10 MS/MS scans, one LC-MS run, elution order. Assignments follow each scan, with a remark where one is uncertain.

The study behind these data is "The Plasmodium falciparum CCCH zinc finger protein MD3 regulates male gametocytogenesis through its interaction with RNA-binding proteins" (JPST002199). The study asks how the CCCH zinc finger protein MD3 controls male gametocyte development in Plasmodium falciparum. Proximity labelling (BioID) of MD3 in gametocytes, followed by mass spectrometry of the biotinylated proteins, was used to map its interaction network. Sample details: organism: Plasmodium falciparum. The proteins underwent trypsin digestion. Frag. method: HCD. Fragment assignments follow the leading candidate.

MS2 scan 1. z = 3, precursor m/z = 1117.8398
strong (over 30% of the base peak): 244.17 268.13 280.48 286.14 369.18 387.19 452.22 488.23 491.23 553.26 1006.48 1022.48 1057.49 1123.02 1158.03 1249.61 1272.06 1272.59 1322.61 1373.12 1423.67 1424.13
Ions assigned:
- y11, 1249.61
- y2, 244.17
- y7++, 387.19
- b3-H2O, 286.14
- y24++, 1272.06
- y20++, 1057.49
- y26++, 1373.12
- y25++, 1322.61
- b5-H2O, 488.23
Peptide call: TTTTTTTTNDAEASTSTSSENPNHKNAETNPK
Confidence in the match: uncertain, 60%
Close rivals: -
Observed mass: 3350.498 Da

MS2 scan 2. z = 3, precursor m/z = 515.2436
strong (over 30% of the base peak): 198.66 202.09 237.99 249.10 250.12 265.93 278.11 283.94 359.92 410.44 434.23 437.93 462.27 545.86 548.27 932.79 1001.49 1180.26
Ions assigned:
- y9, 1001.49
- a2, 250.12
- y5, 548.27
- y4, 434.23
- b2, 278.11
Peptide call: NYQHPENINTGEK
Confidence in the match: probable, 90%
Close rivals: -
Precursor mass error: +1.7 ppm | Observed mass: 1542.709 Da

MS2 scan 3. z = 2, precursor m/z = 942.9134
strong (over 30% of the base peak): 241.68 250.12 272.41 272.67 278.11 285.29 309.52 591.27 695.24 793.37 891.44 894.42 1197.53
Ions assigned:
- a2, 250.12
- y8, 894.42
- y7, 793.37
- b2, 278.11
- y5, 591.27
Peptide call: NYEQNDNITTTNTNDK
Confidence in the match: probable, 90%
Close rivals: -
Precursor mass error: -0.6 ppm | Observed mass: 1883.812 Da

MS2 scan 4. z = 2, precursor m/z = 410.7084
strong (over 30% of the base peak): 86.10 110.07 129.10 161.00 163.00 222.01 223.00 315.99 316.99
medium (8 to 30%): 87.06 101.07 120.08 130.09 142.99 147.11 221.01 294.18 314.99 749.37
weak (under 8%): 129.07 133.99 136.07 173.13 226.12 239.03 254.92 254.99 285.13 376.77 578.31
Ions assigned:
- y1-H2O, 129.10
- imm(H), 110.07
- y1, 147.11
- y1-NH3, 130.09
- imm(F), 120.08
- y2, 294.18
- a2, 101.07
- y6, 749.37
- imm(N), 87.06
- y4, 578.31
- b2, 129.07
Peptide call: AGNFHFK
Confidence in the match: secure, 98%
Close rivals: -
Precursor mass error: -0.6 ppm | Observed mass: 819.402 Da

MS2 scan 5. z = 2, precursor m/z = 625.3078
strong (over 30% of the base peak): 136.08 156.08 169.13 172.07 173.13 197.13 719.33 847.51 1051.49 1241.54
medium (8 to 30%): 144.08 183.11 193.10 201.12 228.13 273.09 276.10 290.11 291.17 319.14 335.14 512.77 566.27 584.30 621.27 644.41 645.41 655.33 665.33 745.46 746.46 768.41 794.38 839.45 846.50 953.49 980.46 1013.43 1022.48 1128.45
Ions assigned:
- b2, 228.13
- y3, 291.17
- y6, 665.33
- y9, 1022.48
Peptide call: INDELC(+57.02)TISGK
Confidence in the match: probable, 90%
Close rivals: -
Precursor mass error: -0.8 ppm | Observed mass: 1248.601 Da

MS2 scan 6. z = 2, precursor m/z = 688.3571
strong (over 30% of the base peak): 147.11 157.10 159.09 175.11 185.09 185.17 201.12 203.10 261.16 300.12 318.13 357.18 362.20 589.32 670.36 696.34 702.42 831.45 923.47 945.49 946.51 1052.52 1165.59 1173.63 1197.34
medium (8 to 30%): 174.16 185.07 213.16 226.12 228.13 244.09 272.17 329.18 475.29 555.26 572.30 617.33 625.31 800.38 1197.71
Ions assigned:
- y8, 945.49
- b3, 318.13
- b3-H2O, 300.12
- y5, 589.32
- b2-H2O, 185.09
- a2, 175.11
- y6, 702.42
- y7, 831.45
- y3, 362.20
- y2, 261.16
- y1, 147.11
- internal INE, 357.18
- y10, 1173.63
- b2, 203.10
- internal IN, 228.13
- y4, 475.29
- internal NE, 244.09
- internal NLT, 329.18
- y5-NH3, 572.30
Peptide call: TTDINEINLTNK
Confidence in the match: secure, 99%
Close rivals: -
Precursor mass error: +0.4 ppm | Observed mass: 1374.700 Da

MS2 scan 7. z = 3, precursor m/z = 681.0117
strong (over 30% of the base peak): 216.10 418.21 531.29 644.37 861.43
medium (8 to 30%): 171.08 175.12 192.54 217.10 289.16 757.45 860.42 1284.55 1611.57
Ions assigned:
- y5, 644.37
- y4, 531.29
- b2, 216.10
- y3, 418.21
- y6, 757.45
- y1, 175.12
- b11, 1284.55
- y2, 289.16
Peptide call: TNQDKPLNDEEILIENR
Confidence in the match: probable, 90%
Close rivals: -
Precursor mass error: +0.4 ppm | Observed mass: 2040.013 Da

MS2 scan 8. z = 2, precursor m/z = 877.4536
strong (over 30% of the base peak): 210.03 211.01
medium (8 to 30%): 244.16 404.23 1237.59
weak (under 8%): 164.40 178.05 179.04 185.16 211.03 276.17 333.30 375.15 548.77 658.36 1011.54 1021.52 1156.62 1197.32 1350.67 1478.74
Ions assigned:
- y2, 244.16
- y11, 1237.59
- b3, 404.23
- y12, 1350.67
- b2, 276.17
- y13, 1478.74
- y9, 1021.52
- b9++, 548.77
Peptide call: FKQISEAYEVLSDPK
Confidence in the match: probable, 90%
Close rivals: -
Precursor mass error: -0.4 ppm | Observed mass: 1752.893 Da

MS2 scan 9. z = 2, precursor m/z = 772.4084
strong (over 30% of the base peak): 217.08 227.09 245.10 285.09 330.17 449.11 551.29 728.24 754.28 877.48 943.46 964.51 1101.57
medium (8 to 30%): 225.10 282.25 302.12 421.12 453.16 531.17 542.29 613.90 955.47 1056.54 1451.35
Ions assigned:
- b2, 217.08
- y8, 964.51
- y9++, 551.29
- y9, 1101.57
- b3, 330.17
- y7, 877.48
- b8, 943.46
- b9, 1056.54
- y9-H2O++, 542.29
- internal HS, 225.10
Peptide call: SELLHSEFINNIK
Confidence in the match: secure, 99%
Close rivals: -
Precursor mass error: -1.3 ppm | Observed mass: 1542.802 Da

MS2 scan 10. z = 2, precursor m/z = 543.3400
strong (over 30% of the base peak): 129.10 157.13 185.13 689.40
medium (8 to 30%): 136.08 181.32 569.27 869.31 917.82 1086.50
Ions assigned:
- y6, 689.40
- b2, 185.13
- a2, 157.13
- y1-H2O, 129.10
Peptide call: LALVPFQGIK
Confidence in the match: uncertain, 60%
Close rivals: -
Observed mass: 1084.665 Da